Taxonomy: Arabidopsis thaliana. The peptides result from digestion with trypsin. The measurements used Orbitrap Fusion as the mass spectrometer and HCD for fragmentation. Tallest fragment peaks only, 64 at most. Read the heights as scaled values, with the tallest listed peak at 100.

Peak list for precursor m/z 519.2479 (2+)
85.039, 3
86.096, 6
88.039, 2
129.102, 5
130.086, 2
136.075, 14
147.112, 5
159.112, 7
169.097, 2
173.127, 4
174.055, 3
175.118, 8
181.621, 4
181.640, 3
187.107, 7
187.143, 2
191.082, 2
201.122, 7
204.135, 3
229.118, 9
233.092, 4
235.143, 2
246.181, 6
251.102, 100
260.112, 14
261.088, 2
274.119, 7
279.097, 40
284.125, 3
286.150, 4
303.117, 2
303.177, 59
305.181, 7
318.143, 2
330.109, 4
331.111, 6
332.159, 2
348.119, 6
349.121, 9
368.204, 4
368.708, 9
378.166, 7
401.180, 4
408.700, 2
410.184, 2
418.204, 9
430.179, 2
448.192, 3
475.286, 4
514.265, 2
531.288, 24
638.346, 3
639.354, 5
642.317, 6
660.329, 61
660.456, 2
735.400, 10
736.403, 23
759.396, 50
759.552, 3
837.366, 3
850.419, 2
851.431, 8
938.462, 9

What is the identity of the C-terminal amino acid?
Arginine, R.

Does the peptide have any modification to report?
No modification to report.

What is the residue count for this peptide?
8 residues.

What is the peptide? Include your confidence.
DYVEIDQR [99%]

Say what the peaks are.
  251.102 a2
  660.329 y5
  303.177 y2
  759.396 y6
  279.097 b2
  531.288 y4
  136.075 Y immonium
  418.204 y3
  229.118 internal VE
  175.118 y1
  378.166 b3
  201.122 internal VE-CO
  86.096 L/I immonium
  642.317 y5-H2O
  401.180 y3-NH3
  286.150 y2-NH3
  514.265 y4-NH3
  88.039 a1
  261.088 b2-H2O

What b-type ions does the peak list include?
b2 and b3.

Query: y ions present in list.
y1, y2, y3, y4, y5 and y6.

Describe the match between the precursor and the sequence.
The calculated m/z comes out at 519.2485, for an error of -1.2 ppm.

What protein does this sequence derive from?
GDP-mannose 4,6 dehydratase 2 (MUR1, P93031), residues 304 to 311.